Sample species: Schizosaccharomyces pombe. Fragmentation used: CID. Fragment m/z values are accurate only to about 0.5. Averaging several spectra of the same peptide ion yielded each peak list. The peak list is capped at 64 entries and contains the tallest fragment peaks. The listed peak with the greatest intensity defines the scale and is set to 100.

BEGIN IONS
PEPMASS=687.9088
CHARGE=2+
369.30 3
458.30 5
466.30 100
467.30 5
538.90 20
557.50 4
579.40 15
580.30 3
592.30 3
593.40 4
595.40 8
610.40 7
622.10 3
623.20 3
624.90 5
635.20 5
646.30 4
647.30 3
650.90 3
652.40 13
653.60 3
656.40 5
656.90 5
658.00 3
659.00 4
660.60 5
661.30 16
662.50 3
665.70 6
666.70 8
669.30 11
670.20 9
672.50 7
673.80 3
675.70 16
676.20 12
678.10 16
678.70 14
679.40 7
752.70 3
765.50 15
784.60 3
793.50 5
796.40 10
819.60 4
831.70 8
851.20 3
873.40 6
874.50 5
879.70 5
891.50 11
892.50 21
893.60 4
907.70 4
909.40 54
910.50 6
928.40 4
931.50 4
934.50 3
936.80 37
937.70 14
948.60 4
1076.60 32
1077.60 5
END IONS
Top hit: ANIPTISVIPPPR
Posterior probability: 99%
Modifications: none
Calculated monoisotopic mass: 1373.8031 Da
Protein match: Probable actin-related protein 8 (SPAC664.02c, Q9US07)
Residues: 600-612
Organism: Schizosaccharomyces pombe
Order taken from the database: N2-I3, P4-I6, S7-V8, P11-R13
Peak labels: 369.30 [y(3)], 466.30 [y(4)], 467.30 [y(4) M+1], 538.90 [y(10)^2], 579.40 [y(5)], 580.30 [y(5) M+1], 592.30 [b(6)-H2O], 593.40 [b(6)-NH3], 610.40 [b(6)], 652.40 [y(12)^2], 661.30 [y(6)-NH3], 765.50 [y(7)], 796.40 [b(8)], 891.50 [b(9)-H2O], 892.50 [b(9)-NH3], 893.60 [b(9)-NH3 M+1], 909.40 [b(9)], 910.50 [b(9) M+1], 1076.60 [y(10)], 1077.60 [y(10) M+1]